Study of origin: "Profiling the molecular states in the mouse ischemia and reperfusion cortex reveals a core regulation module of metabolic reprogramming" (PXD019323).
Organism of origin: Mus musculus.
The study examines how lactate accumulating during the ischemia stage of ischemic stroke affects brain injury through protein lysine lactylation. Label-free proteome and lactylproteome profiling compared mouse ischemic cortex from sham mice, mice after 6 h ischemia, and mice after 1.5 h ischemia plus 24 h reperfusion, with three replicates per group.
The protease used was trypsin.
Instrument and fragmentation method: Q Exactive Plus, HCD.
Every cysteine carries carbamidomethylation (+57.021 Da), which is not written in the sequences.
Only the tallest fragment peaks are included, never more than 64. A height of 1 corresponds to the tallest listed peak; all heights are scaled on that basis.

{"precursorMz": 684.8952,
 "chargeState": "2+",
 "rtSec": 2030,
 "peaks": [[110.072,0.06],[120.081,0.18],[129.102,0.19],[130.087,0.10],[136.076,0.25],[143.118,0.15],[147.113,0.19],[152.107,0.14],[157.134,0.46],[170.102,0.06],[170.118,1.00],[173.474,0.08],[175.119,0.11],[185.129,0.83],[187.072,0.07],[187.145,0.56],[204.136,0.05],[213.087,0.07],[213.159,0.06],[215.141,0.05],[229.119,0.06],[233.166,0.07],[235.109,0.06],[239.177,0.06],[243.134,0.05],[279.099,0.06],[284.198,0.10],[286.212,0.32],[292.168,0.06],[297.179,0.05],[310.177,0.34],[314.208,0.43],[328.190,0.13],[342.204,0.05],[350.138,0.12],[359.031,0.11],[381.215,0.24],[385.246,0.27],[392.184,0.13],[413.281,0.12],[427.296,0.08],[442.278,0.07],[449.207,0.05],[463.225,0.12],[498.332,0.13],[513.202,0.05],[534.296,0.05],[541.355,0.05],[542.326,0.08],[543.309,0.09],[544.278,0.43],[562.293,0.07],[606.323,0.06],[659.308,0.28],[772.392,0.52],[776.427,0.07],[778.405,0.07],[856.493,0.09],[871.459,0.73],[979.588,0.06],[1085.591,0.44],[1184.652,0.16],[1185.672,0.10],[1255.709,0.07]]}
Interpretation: IAVK(hib)VLDYAYK
Certainty: 0.90
Other candidates: n/a
Mods: hydroxyisobutyrylation on K4; Formula: C66H105N13O18; Calculated mass: 1367.7701 Da; Error: +4.2 ppm; Protein's organism: Mus musculus; Precursor neutral mass: 1367.776 Da; Order not shown by the fragments: none
Annotation: y1-H2O 129.102 | y1-NH3 130.087 | imm. Y 136.076 | y1 147.113 | a2 157.134 | b2 185.129 | internal-VL 213.159 | internal-LD 229.119 | internal-YA 235.109 | internal-DY 279.099 | b3 284.198 | internal-VK(hib)-CO 286.212 | y2-H2O 292.168 | y2 310.177 | internal-VK(hib) 314.208 | internal-VLD 328.190 | internal-DYA 350.138 | y3 381.215 | internal-AVK(hib) 385.246 | internal-LDY 392.184 | internal-VK(hib)V 413.281 | internal-K(hib)VL 427.296 | b4 498.332 | internal-DYAY 513.202 | y8-H2O++ 534.296 | y4 544.278 | y5 659.308 | y6 772.392 | y7 871.459 | y8 1085.591 | y9 1184.652 | y10 1255.709